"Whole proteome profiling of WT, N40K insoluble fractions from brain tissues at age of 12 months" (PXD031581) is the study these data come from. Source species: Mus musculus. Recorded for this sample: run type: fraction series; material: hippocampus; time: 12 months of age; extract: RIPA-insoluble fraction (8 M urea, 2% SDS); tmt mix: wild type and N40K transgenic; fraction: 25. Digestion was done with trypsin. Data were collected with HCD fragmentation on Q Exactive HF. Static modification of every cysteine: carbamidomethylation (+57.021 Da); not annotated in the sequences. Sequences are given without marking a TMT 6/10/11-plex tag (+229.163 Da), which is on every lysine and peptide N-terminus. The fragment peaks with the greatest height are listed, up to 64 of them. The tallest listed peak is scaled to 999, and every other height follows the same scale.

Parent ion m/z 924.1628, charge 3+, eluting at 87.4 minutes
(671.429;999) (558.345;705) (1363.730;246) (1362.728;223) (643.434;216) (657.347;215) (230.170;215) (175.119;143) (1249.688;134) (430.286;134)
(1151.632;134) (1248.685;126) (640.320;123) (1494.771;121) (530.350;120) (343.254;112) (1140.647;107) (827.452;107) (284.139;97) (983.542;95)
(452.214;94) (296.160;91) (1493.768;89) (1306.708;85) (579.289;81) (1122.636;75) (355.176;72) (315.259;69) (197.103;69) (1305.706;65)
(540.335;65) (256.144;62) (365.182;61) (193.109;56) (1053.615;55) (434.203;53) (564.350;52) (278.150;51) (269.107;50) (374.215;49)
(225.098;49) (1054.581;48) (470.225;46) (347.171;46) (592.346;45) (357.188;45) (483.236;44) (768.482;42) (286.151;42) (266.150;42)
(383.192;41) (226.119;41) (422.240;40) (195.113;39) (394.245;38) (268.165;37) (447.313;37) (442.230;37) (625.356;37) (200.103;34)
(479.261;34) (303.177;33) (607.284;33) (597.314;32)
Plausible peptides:
- LSQLPPTSSHMGGPPAGVGLPWAQR - 99%
Modified residues: only the fixed ones
Molecular formula: C121[13C]4H197N34[15N]O34S
Calculated mass: 2769.4587 Da
Mass error: +2.8 ppm
Matched intensity: 90%
Bond coverage: 19 of 24
Protein: IQ motif and SEC7 domain-containing protein 2 (Iqsec2, Q5DU25)
Protein positions: 261-285
Order taken from the database: P6-S8, G17-V18, G19-L20, P21-W22
Fragment annotation:
671.429 → b4
558.345 → b3
1363.730 → y14+i
1362.728 → y14
643.434 → a4
657.347 → y5
230.170 → intact tag
175.119 → y1
1249.688 → y12+i
430.286 → b2
1151.632 → y11
1248.685 → y12
640.320 → y5-17
1494.771 → y15+i
530.350 → a3
343.254 → b1
1140.647 → b9
827.452 → y7
284.139 → PW internal
983.542 → y9
296.160 → PPT internal
1493.768 → y15
1306.708 → y13+i
1122.636 → b9-18
355.176 → PWA internal
315.259 → a1
197.103 → SH-28 internal
1305.706 → y13
540.335 → b3-18
256.144 → PW-28 internal
1053.615 → b8
278.150 → PPT-18 internal
269.107 → HM internal
374.215 → y3
225.098 → SH internal
1054.581 → y10
470.225 → PPTSS internal
357.188 → y3-17
483.236 → PWAQ internal
768.482 → b5
286.151 → y2-17
266.150 → PPA internal
383.192 → PPTS internal
226.119 → PAG internal
422.240 → PPAGV internal
195.113 → PP internal
268.165 → GLP internal
200.103 → AQ internal
479.261 → PPAGVG internal
303.177 → y2
607.284 → PPTSSH internal